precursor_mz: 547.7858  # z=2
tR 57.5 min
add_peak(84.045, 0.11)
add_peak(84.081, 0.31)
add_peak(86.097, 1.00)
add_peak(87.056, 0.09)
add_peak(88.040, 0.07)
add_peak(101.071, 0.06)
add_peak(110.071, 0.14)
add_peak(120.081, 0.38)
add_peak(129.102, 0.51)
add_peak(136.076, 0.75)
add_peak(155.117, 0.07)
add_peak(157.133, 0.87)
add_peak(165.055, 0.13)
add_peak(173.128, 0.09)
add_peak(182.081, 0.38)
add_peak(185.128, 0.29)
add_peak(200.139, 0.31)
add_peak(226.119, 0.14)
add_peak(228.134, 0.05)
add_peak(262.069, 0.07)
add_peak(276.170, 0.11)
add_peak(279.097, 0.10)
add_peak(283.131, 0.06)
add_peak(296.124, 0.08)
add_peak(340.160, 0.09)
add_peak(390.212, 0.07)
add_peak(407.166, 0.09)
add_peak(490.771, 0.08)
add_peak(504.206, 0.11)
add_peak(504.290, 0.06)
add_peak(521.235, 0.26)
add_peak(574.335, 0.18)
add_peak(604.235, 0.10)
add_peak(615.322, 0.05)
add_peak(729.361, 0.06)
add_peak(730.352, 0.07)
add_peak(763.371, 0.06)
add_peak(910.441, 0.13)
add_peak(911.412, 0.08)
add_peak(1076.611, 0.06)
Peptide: ALFKNPQNY
Confidence: very strong, 99%
PTMs: none; Calculated monoisotopic mass: 1093.5556 Da; Mass error: +1.3 ppm; Matched intensity: 72%; Bonds covered: 5 of 8; Source protein: Ras-associated and pleckstrin homology domains-containing protein 1 (RAPH1, Q70E73); Residues: 358-366; Neutral mass: 1093.557 Da
Annotated peaks:
- 84.045: imm(Q-NH3)
- 84.081: imm(K-NH3)
- 86.097: imm(L/I)
- 87.056: imm(N)
- 101.071: imm(Q)
- 120.081: imm(F)
- 136.076: imm(Y)
- 157.133: a2
- 182.081: y1
- 185.128: b2
- 226.119: int(PQ)
- 276.170: int(FK)
- 279.097: y2-NH3
- 296.124: y2
- 340.160: int(NPQ)
- 390.212: int(FKN)
- 504.206: y4-NH3
- 521.235: y4
- 574.335: b5
- 763.371: y6
- 910.441: y7

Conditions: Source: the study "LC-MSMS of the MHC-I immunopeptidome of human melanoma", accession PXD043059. Biological source: Homo sapiens. Recorded for this sample: extract: MHC class I immunoprecipitated peptides. Protease digestion: not performed. Acquisition instrument: orbitrap.